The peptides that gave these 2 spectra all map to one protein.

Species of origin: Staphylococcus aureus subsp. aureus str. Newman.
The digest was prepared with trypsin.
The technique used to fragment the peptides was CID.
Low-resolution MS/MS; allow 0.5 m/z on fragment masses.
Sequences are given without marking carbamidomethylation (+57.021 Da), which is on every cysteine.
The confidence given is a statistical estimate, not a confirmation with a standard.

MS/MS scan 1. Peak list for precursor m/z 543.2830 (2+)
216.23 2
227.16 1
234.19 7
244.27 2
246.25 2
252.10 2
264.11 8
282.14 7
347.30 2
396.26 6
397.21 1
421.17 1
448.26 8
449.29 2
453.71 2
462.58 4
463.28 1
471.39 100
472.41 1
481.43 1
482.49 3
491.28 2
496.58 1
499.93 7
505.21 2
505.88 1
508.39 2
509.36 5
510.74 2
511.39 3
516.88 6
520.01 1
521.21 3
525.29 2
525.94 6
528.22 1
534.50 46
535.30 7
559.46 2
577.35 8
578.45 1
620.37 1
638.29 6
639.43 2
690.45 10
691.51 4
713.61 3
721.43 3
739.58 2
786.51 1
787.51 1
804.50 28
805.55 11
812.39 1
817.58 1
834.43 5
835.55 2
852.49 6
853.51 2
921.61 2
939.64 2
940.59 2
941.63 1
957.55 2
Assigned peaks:
- 234.19: y2
- 448.26: y4
- 577.35: y5
- 690.45: y6
- 804.50: y7
- 471.39: y8++
- 499.93: y9++
- 282.14: b3
- 396.26: b4
- 509.36: b5
- 638.29: b6
- 852.49: b8
- 939.64: b9
- 216.23: y2-H2O
- 264.11: b3-H2O
- 491.28: b5-H2O
- 721.43: b7-H2O
- 834.43: b8-H2O
- 921.61: b9-H2O
- 534.50: parent-H2O++
- 397.21: b4 M+1
- 449.29: y4 M+1
- 578.45: y5 M+1
- 639.43: b6 M+1
- 691.51: y6 M+1
- 805.55: y7 M+1
- 853.51: b8 M+1
- 940.59: b9 M+1
Candidate: SGHNLETISK, almost certain, 99%

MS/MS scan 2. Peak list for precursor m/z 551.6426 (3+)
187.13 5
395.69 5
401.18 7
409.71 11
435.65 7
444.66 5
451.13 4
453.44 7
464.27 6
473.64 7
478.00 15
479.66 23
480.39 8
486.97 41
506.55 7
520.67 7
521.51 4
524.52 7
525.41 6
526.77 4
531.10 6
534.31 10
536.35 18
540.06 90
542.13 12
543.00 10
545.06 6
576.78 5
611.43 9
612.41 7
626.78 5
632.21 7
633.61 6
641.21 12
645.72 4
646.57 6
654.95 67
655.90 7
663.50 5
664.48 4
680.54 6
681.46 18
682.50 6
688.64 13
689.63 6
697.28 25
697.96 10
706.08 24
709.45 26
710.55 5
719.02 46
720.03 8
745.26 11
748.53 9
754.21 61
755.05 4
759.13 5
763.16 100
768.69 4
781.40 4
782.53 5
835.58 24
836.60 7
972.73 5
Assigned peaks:
- 748.53: y6
- 835.58: y7
- 972.73: y8
- 486.97: y8++
- 706.08: y12++
- 763.16: y13++
- 681.46: b6
- 453.44: b8++
- 641.21: b11++
- 754.21: b13++
- 478.00: y8-H2O++
- 663.50: b6-H2O
- 688.64: b12-H2O++
- 745.26: b13-H2O++
- 682.50: b6 M+1
- 836.60: y7 M+1
Candidate: KNSLTHHSFVEIIK, almost certain, 99%

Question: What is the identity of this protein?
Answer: DUF4393 domain-containing protein (NWMN_0274, A0A0H3KFS4).

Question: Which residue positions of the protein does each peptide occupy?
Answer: KNSLTHHSFVEIIK (109-122), SGHNLETISK (236-245).

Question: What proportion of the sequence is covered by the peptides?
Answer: Of 285 residues, they cover 24 (8%).